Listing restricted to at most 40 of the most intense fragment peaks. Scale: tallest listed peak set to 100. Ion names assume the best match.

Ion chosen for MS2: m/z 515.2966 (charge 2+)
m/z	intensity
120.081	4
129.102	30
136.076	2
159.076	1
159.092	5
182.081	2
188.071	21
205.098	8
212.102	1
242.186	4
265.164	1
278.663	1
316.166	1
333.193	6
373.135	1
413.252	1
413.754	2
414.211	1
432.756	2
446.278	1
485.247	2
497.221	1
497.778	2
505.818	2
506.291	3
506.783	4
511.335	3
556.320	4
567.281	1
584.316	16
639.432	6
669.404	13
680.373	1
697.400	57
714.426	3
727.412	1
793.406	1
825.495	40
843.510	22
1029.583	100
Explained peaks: 159.076 is a2, 159.092 is imm(W), 205.098 is y1, 242.186 is LK internal, 316.166 is y2-NH3, 333.193 is y2, 413.252 is b8²⁺, 413.754 is y7-NH3²⁺, 414.211 is b4, 446.278 is y3, 485.247 is b5, 506.291 is precursor-H2O²⁺, 506.783 is precursor-NH3²⁺, 556.320 is a6, 584.316 is b6, 669.404 is a7, 680.373 is b7-NH3, 697.400 is b7, 825.495 is b8, 1029.583 is precursor
Rank 1: GEARAVLKW
ID confidence: very strong
Runners-up: none found
Mods: none | Formula: C47H76N14O12 | Monoisotopic mass: 1028.5767 Da | Precursor mass error: +1.9 ppm | Explained intensity: 72% | Bond coverage: 5 of 8 | Taxon: Homo sapiens | Measured neutral mass: 1028.579 Da | Stretches of unproven order: G1-R4

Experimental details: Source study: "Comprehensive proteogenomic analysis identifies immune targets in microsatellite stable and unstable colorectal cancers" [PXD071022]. Derived from Homo sapiens. HLA class I immunopeptidomics of primary colorectal tumours was combined with matched RNA-seq. The aim was to find tumour-associated and aberrantly expressed tumour-specific antigens, and to test whether microsatellite-stable tumours are antigen poor compared with microsatellite-unstable ones. Each tumour gave one immunoprecipitation, injected twice. Conditions of this sample: material: primary tumor tissue (colon); clinical group: colorectal signet ring cell carcinoma; extract: HLA class I peptides (W6/32 immunoprecipitation). Enzyme: none (no digestion step). Source instrument: Orbitrap Ascend.